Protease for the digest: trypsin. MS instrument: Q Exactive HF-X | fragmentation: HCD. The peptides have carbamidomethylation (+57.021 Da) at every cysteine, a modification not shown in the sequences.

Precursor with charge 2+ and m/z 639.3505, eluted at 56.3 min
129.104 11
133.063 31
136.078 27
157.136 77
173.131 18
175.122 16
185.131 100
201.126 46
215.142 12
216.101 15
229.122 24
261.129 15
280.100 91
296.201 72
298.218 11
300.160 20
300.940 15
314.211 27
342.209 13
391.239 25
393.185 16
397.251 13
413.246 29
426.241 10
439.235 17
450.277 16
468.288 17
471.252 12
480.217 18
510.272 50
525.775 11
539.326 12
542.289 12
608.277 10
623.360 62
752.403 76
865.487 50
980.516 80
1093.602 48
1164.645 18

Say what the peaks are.
y1 133.063, a2 173.131, b2 201.126, y2-CH4SO 216.101, y2 280.100, b3-H2O 296.201, b3 314.211, y3 393.185, y4 480.217, y5 608.277

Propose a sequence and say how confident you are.
LSIITAAQSLM(ox)N [secure, 99%]
Apparently also in the isolation window: LALDLEIATYR (2+), giving y1 175.122, b2 185.131, b3 298.218, b4 413.246, y3 439.235, y4 510.272, y5 623.360, y6 752.403, y7 865.487, y8 980.516, y9 1093.602, y10 1164.645